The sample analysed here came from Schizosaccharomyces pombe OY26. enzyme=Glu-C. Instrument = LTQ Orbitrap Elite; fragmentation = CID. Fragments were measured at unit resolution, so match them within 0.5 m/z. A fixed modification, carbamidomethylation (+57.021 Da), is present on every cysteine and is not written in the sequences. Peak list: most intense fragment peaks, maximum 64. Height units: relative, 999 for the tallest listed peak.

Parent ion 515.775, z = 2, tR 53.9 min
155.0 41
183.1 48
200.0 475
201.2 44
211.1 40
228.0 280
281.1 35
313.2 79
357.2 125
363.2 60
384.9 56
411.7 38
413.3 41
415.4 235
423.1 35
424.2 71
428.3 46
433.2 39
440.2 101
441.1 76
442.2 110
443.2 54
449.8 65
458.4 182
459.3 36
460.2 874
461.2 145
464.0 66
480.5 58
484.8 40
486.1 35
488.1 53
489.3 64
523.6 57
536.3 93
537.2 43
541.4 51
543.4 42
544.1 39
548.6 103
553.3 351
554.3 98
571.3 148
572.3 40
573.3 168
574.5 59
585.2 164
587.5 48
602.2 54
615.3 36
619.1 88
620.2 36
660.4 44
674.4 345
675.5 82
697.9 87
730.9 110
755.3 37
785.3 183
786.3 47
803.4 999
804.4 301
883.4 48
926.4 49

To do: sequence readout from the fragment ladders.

A neutral mass of 1029.535 Da follows from the precursor at m/z 515.775 with charge 2+.

Stepping through the y ions from the C-terminus, beginning from water plus a proton (19.018):
y(n) 363.2: +344.2 = a stretch that the mass alone does not identify
y(n) 460.2: +97.0 = P
y(n) 573.3: +113.1 = L/I
y(n) 674.4: +101.1 = T
y(n) 803.4: +129.0 = E
Beyond the last y ion, up to the whole peptide (MH+): 227.1 = maybe A + R, or K/Q + V, or L/I + N; order not shown

The b series goes from the N-terminus, and its starting value is a proton (1.007):
b2 228.0: +227.0 = maybe A + R, or K/Q + V, or L/I + N; order not shown
b3 357.2: +129.2 = E
b5 571.3: +214.1 = maybe D + V, or L/I + T; order not shown
b7 755.3: +184.0 = maybe A + L/I, or P + S; order not shown
b8 883.4: +128.1 = K/Q
Interval from the last b ion to the full peptide (MH+ less H2O): 129.1 = E

Given the precursor mass, the b ion at 755.3 and the y ion at 363.2 break bonds that are 86.9 apart: S

From these steps alone: {227.0}ETLPS(K/Q)E. L is written for L/I.

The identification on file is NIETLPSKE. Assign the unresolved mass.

The gap of 227.0 is NI, calculated 227.127.
Calculated mass 1029.534 Da; observed 1029.535 Da.

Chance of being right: 0.99
Assignments: 803.4 y7, 460.2 y4, 200.0 a2, 553.3 b5-H2O, 674.4 y6, 804.4 y7 iso1, 228.0 b2, 785.3 y7-H2O, 573.3 y5, 571.3 b5, 461.2 y4 iso1, 357.2 b3, 442.2 y4-H2O or b8++, 440.2 b4-H2O, 675.5 y6 iso1, 363.2 y3, 574.5 y5 iso1, 883.4 b8, 211.1 b2-NH3, 572.3 b5 iso1, 755.3 b7